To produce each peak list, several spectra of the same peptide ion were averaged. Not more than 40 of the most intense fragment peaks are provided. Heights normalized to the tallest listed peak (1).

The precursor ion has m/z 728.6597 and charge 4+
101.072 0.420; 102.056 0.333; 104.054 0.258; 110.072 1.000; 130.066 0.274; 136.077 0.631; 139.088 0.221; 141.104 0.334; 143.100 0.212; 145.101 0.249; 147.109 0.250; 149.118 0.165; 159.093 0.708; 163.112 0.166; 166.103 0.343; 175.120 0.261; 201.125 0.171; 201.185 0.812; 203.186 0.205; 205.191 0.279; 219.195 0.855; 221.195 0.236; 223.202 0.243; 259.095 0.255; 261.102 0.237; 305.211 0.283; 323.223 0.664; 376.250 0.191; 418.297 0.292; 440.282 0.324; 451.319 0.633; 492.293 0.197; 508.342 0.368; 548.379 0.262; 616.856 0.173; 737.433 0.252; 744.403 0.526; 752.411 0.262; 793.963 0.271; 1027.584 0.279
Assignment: [iTRAQ8plex]-LLEINHAHLQLMESLLDEGK[iTRAQ8plex] (confidence 0.90)
PTMs: an iTRAQ 8-plex tag on the N-terminus and an iTRAQ 8-plex tag on K20
Molecular formula: C115[13C]14H215N33[15N]2O38S
Explained intensity: 34%
Taxon: Escherichia coli
Residues whose order the peaks leave open: L2-H8, L9-Q10, M12-L16, D17-E18
Fragment annotation: 451.319 y1, 508.342 y2, 752.411 y4, 418.297 b1, 616.856 b8^2, 737.433 b10^2, 793.963 b11^2, 492.293 int HLQL, 101.072 immonium Q, 102.056 immonium E, 104.054 immonium M, 110.072 immonium H, 305.211 tag ion

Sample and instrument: Sample species: Escherichia coli. The experiment used HCD for fragmentation.